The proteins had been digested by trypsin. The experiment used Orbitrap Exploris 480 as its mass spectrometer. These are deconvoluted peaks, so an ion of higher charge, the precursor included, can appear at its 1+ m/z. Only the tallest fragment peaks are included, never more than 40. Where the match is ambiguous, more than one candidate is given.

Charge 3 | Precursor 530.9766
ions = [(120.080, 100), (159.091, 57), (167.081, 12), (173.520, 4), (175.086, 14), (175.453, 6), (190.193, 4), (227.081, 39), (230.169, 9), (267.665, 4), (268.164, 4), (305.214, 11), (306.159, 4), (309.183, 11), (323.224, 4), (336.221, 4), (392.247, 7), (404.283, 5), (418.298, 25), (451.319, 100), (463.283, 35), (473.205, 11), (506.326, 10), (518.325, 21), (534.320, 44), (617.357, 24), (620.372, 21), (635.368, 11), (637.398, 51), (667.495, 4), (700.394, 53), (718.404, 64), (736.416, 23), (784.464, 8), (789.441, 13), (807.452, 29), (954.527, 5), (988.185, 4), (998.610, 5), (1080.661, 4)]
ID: [TMTpro]-SAATTAFWK[TMTpro]
Est. probability: 99%
PTMs: a TMTpro tag on the N-terminus and a TMTpro tag on K9
Error: +1.1 ppm
Residues whose order the peaks leave open: none
Peak identities: 451.319 -> y1; 637.398 -> y2; 784.464 -> y3; 392.247 -> b1; 463.283 -> b2; 534.320 -> b3; 635.368 -> b4; 736.416 -> b5; 807.452 -> b6; 954.527 -> b7; 620.372 -> y2-NH3; 617.357 -> b4-H2O; 718.404 -> b5-H2O; 789.441 -> b6-H2O; 506.326 -> a3; 120.080 -> imm. F; 159.091 -> imm. W; 305.214 -> tag ion